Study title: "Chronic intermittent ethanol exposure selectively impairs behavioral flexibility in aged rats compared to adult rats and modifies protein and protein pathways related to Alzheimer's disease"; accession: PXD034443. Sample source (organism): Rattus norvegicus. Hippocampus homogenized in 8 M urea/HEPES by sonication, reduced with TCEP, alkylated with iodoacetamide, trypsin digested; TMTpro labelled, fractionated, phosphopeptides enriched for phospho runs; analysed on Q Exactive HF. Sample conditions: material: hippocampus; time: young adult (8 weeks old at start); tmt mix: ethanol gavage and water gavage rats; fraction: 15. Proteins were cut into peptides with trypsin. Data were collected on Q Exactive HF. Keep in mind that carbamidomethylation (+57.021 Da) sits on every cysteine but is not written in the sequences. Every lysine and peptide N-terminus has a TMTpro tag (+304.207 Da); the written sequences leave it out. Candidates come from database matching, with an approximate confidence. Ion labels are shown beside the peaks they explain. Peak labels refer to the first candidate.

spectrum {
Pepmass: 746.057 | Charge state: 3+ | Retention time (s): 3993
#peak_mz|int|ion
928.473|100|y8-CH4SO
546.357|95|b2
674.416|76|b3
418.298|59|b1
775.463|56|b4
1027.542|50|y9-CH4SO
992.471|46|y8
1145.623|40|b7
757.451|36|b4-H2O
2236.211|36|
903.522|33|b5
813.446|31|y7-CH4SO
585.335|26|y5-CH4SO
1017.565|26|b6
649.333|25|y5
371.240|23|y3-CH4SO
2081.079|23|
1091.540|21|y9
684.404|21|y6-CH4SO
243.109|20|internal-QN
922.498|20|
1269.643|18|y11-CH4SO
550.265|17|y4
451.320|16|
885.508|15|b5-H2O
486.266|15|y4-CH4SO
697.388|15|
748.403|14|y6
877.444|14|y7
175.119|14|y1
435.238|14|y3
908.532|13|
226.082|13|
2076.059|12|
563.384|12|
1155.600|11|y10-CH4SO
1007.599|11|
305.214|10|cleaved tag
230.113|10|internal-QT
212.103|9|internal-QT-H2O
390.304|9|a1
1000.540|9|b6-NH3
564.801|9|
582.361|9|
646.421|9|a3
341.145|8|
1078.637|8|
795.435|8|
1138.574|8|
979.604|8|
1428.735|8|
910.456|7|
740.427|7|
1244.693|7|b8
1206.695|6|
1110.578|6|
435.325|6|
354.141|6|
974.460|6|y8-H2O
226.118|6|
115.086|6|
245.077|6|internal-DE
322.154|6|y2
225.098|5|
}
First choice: LQQTQNQVDEVVDIM[Oxidation]R [0.99]
Calculated monoisotopic mass: 2235.1490 Da
Intensity explained: 77%
Cleavages seen: 15 of 15
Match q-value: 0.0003
Protein match: Vesicle-associated membrane protein 3 (Vamp3, P63025)
Location: 19-34